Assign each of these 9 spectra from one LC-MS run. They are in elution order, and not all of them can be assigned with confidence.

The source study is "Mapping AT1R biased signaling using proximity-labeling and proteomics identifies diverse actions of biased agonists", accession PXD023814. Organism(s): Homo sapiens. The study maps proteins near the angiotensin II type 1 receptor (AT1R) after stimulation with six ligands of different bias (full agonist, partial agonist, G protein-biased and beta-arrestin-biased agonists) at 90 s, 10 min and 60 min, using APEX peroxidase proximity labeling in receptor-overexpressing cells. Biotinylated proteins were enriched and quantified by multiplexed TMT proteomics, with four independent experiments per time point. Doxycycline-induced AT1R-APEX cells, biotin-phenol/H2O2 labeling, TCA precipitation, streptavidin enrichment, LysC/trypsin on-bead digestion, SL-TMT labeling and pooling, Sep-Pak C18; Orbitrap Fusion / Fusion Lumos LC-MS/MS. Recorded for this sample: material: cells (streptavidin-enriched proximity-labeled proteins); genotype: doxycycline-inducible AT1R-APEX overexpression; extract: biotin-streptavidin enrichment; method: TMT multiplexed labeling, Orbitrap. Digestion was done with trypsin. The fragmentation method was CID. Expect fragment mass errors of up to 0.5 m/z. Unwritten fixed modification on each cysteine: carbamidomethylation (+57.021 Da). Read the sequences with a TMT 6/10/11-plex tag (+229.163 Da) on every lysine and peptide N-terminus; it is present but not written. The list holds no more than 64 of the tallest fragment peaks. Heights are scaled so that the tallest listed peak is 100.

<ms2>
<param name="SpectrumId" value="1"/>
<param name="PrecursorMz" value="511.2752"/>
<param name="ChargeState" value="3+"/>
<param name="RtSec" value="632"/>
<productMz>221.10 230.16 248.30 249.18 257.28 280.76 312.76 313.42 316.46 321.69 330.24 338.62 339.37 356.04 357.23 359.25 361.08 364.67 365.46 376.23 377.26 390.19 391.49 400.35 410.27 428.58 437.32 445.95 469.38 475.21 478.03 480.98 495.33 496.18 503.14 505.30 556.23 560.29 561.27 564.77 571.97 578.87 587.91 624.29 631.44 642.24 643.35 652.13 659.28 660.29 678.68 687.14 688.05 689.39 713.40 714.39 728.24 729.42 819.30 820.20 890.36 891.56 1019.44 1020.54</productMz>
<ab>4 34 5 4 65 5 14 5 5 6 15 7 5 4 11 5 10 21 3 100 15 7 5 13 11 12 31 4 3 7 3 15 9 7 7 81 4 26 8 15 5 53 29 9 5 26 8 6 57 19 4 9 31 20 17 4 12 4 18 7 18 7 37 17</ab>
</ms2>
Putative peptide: CLGVCAEHK
Posterior probability: 0.99
Modified residues: only the fixed ones
Calculated monoisotopic mass: 1530.8052 Da
Error: -1.0 ppm
Matched intensity: 67%
Bond coverage: 8 of 8
Species: Homo sapiens
Peak assignments: y2^2+ 257.28, b4^2+ 330.24, y4^2+ 357.23, y1-NH3 359.25, y1 376.23, y1 isotope 377.26, b1 390.19, b5^2+ 410.27, y5^2+ 437.32, a2 475.21, y2-H2O 495.33, b2 503.14, precursor-H2O^3+ 505.30, b3 560.29, b3 isotope 561.27, y8^2+ 571.97, b8^2+ 578.87, y3-H2O 624.29, y3 642.24, y3 isotope 643.35, b4 659.28, b4 isotope 660.29, y4 713.40, y4 isotope 714.39, b5 819.30, b5 isotope 820.20, b6 890.36, b7 1019.44, b7 isotope 1020.54

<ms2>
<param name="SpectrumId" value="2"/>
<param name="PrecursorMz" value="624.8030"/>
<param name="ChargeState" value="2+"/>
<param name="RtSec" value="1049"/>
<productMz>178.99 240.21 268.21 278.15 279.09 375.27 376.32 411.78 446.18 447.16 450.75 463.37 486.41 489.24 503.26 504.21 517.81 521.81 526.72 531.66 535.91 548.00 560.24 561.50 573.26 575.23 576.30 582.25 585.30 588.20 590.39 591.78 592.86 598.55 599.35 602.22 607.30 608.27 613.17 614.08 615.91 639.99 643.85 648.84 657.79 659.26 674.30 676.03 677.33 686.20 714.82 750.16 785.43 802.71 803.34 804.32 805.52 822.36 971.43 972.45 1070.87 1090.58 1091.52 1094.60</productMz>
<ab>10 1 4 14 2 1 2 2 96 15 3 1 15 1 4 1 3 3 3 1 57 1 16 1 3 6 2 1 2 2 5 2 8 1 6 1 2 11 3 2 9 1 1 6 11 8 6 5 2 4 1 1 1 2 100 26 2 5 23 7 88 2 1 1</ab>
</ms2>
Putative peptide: DDITEPAVC
Posterior probability: 0.99
Modified residues: only the fixed ones
Calculated monoisotopic mass: 1247.5907 Da
Error: +0.6 ppm
Matched intensity: 50%
Bond coverage: 5 of 8
Species: Homo sapiens
Peak assignments: y1 178.99, y2 278.15, y4 446.18, y4 isotope 447.16, b3 573.26, y5 575.23, y5 isotope 576.30, precursor-H2O^2+ 615.91, b4 674.30, b5 803.34, b5 isotope 804.32, b7 971.43, b7 isotope 972.45

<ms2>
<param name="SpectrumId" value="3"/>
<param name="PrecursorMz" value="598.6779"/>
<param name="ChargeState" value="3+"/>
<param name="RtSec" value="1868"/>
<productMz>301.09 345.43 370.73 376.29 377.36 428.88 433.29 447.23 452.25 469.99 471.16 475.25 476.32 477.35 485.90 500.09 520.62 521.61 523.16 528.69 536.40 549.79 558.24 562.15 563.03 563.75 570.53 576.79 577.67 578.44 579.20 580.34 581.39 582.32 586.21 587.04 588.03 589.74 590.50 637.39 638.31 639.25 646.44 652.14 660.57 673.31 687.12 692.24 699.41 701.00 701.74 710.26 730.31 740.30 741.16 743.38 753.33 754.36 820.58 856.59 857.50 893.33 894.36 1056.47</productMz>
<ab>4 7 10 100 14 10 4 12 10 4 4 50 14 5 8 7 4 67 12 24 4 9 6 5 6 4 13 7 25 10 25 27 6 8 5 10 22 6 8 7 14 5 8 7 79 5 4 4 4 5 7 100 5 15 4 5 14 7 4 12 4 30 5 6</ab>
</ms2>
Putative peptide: SIQQGLNADYVK
Posterior probability: 0.99
Modified residues: only the fixed ones
Calculated monoisotopic mass: 1793.0089 Da
Error: +1.7 ppm
Matched intensity: 55%
Bond coverage: 8 of 11
Species: Homo sapiens
Peak assignments: y1 376.29, y1 isotope 377.36, b6^2+ 428.88, y2 475.25, y2 isotope 476.32, b7^2+ 485.90, b8^2+ 521.61, b3 558.24, b9^2+ 579.20, y3 638.31, y3 isotope 639.25, b10^2+ 660.57, b11^2+ 710.26, b5 743.38, y4 753.33, y4 isotope 754.36

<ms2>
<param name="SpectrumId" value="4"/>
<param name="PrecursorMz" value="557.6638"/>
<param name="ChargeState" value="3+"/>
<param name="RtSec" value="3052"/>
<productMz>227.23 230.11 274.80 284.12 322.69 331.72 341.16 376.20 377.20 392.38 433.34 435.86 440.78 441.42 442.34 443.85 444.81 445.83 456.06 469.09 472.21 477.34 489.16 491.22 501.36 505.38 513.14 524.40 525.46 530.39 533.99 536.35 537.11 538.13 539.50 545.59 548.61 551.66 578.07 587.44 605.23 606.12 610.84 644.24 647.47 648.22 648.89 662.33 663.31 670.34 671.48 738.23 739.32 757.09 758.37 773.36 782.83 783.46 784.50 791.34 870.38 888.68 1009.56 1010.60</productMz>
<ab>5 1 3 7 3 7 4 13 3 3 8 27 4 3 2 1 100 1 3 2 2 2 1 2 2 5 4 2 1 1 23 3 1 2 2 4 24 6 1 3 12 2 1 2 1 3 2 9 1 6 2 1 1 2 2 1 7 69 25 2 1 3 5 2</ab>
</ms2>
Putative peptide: VIIDIPEGGN[Deamidated]GK
Posterior probability: 0.98
Modified residues: deamidation on N10
Calculated monoisotopic mass: 1669.9656 Da
Error: +2.4 ppm
Matched intensity: 72%
Bond coverage: 8 of 11
Species: Homo sapiens
Peak assignments: y3^2+ 274.80, y5^2+ 331.72, y1 376.20, y1 isotope 377.20, y2 433.34, y7-H2O^2+ 435.86, b6^2+ 440.78, y7^2+ 444.81, b7^2+ 505.38, b8^2+ 533.99, y4 605.23, y4 isotope 606.12, b11^2+ 648.22, y5 662.33, y5 isotope 663.31, b4 670.34, b4 isotope 671.48, b5 783.46, b5 isotope 784.50, y6 791.34, b7 1009.56, b7 isotope 1010.60

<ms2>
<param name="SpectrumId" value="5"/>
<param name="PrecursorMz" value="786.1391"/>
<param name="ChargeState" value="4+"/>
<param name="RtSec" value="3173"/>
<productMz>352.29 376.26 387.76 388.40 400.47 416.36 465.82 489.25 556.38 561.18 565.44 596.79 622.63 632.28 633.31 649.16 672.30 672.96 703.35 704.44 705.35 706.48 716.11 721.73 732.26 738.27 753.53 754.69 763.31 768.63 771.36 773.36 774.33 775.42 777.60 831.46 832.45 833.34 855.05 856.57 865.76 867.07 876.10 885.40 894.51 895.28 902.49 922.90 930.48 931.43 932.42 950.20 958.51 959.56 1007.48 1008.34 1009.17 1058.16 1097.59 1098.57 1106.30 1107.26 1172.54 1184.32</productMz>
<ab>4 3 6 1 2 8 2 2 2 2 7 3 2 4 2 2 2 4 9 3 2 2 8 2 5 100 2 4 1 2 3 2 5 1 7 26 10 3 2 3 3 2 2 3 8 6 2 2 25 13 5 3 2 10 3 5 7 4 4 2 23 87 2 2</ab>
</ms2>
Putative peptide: SIMAAAGVPVVEGYHGEDQSDQCLK + a sodium ion in place of a proton (+21.982 Da) (site open)
Posterior probability: 0.90
Species: Homo sapiens
Peak assignments: y1 376.26, b7^2+ 416.36, b3 561.18, b5 703.35, b5 isotope 704.44, y10^2+ 716.11, y17^3+ 738.27, b6 774.33, b6 isotope 775.42, b7 831.46, b7 isotope 832.45, b15^2+ 856.57, y12^2+ 865.76, y13^2+ 894.51, a8 902.49, b8 930.48, b8 isotope 931.43, y15^2+ 1008.34, y16^2+ 1058.16, y17^2+ or b20-NH3^2+ 1106.30

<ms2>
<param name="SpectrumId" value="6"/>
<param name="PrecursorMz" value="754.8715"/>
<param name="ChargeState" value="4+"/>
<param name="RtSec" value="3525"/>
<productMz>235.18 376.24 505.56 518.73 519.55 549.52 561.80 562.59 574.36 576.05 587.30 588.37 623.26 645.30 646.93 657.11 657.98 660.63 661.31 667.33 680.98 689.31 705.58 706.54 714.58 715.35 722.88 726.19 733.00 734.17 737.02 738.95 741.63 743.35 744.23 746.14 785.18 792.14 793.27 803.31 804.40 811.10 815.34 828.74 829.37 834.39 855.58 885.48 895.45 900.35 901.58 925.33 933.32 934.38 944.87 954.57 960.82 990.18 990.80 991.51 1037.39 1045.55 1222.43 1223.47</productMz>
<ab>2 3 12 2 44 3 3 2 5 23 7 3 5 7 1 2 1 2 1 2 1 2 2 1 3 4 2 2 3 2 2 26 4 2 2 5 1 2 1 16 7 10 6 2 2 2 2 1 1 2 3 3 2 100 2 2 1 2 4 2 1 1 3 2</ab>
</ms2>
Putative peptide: unassigned

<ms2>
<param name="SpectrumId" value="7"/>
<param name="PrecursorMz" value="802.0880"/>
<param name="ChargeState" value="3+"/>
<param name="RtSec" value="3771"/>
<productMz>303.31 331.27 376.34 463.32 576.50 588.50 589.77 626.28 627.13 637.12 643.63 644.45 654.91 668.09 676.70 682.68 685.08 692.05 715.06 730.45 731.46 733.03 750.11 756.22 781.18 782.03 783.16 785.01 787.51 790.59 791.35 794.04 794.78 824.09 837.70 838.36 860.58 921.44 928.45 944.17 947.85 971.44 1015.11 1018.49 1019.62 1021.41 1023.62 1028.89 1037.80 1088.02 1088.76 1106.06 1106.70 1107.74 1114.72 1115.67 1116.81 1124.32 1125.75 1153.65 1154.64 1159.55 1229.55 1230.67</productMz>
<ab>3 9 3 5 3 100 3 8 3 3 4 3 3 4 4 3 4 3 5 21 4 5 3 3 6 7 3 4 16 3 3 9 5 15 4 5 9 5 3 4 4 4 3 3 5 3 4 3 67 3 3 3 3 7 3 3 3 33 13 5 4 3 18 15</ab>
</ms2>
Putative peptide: unidentified

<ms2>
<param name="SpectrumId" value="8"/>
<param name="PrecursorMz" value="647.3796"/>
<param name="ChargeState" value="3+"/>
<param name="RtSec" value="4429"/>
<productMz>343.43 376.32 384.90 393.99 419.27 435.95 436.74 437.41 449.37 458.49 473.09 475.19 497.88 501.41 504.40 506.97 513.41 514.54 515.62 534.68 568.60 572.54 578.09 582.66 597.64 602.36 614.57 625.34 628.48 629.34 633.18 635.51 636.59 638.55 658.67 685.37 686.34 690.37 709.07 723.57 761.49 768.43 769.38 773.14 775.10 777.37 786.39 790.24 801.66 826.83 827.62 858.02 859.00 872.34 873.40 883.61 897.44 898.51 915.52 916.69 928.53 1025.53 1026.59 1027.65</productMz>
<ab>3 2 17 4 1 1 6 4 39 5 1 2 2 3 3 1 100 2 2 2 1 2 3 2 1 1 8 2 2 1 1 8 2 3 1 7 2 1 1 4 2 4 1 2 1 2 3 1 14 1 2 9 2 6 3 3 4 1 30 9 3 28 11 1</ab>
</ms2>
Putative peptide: SLALATEPPTESLLLR
Posterior probability: 0.90
Modified residues: only the fixed ones
Calculated monoisotopic mass: 1939.1193 Da
Error: -1.2 ppm
Matched intensity: 55%
Bond coverage: 7 of 15
Peak assignments: b3 501.41, y9^2+ 513.41, y10^2+ 578.09, b4 614.57, b5 685.37, b5 isotope 686.34, b6-H2O 768.43, b6-H2O isotope 769.38, b6 786.39, b15^2+ 883.61, b7-H2O 897.44, b7-H2O isotope 898.51, b7 915.52, b7 isotope 916.69, y8 928.53, y9 1025.53, y9 isotope 1026.59

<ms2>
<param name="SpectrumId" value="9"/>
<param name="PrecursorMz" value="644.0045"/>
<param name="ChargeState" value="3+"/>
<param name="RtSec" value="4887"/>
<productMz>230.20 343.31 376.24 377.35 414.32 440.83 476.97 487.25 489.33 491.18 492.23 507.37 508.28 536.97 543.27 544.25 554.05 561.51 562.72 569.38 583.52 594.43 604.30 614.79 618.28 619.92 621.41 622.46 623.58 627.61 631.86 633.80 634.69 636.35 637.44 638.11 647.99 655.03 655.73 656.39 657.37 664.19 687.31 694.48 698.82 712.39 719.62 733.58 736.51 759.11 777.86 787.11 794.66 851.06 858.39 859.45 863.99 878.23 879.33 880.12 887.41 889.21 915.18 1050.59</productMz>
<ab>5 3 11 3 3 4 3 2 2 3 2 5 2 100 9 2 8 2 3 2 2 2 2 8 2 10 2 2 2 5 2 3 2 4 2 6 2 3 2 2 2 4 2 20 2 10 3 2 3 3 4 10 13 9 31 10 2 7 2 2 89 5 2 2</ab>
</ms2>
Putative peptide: no reliable match